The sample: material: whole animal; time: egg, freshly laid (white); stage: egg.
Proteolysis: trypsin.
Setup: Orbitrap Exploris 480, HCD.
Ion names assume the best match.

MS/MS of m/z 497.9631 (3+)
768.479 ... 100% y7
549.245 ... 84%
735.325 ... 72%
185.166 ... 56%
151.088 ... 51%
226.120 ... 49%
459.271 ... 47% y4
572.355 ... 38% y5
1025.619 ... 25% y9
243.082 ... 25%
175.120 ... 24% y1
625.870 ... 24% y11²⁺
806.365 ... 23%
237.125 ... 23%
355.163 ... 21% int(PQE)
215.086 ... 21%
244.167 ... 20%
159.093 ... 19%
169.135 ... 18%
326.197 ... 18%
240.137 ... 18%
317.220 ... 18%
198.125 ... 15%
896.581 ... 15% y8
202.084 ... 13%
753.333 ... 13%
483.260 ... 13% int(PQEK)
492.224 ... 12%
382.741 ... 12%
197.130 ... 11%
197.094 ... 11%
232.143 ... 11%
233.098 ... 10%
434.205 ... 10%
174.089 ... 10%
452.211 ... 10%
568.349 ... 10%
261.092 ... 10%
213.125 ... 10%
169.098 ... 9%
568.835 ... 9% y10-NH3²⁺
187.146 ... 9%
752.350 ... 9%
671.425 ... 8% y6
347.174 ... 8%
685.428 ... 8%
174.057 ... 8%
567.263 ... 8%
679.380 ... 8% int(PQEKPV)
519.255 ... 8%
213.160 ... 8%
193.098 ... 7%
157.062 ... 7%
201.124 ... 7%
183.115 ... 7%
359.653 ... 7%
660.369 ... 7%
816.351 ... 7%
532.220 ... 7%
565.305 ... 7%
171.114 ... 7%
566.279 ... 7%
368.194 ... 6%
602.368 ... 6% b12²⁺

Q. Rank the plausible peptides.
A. AGIPQEKPVLGINR
ID confidence: 99%

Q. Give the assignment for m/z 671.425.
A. mz=671.425; ion=y6; description=the last 6 residues (VLGINR), charge 1+

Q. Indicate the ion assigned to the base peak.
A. That peak, m/z 768.479, is y7: the last 7 residues (PVLGINR), charge 1+.

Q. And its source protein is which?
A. Putative acetyl transferase (Bmat1, C6L8Q2), residues 79 to 92.